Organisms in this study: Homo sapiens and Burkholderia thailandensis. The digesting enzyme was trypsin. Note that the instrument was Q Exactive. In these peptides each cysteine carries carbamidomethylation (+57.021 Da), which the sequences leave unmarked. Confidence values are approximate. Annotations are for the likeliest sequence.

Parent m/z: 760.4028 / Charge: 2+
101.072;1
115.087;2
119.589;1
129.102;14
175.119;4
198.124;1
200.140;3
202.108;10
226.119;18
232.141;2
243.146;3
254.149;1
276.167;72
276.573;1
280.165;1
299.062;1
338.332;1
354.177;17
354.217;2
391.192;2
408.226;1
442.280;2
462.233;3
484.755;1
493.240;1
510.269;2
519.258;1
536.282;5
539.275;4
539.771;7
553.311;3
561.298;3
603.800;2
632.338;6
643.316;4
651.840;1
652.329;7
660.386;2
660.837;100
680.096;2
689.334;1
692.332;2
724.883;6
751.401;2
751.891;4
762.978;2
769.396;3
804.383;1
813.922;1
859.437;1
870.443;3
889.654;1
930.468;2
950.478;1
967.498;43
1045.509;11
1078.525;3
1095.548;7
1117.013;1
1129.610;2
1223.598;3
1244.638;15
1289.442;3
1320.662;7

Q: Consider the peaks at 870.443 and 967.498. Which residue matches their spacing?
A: The gap amounts to 97.055; the matching residue is proline (P) at residue mass 97.053.

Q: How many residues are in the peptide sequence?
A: 14 residues.

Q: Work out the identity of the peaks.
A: 101.072 is immonium Q, 175.119 is y1, 198.124 is int. PQ-CO, 200.140 is b2, 226.119 is int. PQ, 276.167 is y2, 280.165 is b3-NH3, 354.177 is int. PQQ, 391.192 is y3, 408.226 is b4-NH3, 462.233 is y4, 536.282 is b5-NH3, 539.275 is y10-H2O++, 539.771 is y10-NH3++, 553.311 is b5, 561.298 is y5, 603.800 is y11-NH3++, 632.338 is y6, 651.840 is y12-H2O++, 652.329 is y12-NH3++, 660.837 is y12++, 689.334 is int. PQQPTH, 724.883 is y13++, 751.401 is b7, 751.891 is prec-NH3++, 769.396 is y7, 870.443 is y8, 950.478 is y9-NH3, 967.498 is y9, 1078.525 is y10-NH3, 1095.548 is y10, 1129.610 is b11, 1223.598 is y11, 1244.638 is b12, 1320.662 is y12

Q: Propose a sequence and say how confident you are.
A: AKPQQPTHAVADTR
Posterior probability: 0.99

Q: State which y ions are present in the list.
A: y1, y2, y3, y4, y5, y6, y7, y8, y9, y10, y11, y12 and y13.

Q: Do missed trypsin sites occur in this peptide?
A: Missed sites: 0.

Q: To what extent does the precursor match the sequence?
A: The expected m/z is 760.4024, making the error +0.5 ppm.

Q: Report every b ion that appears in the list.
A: b2, b5, b7, b11 and b12.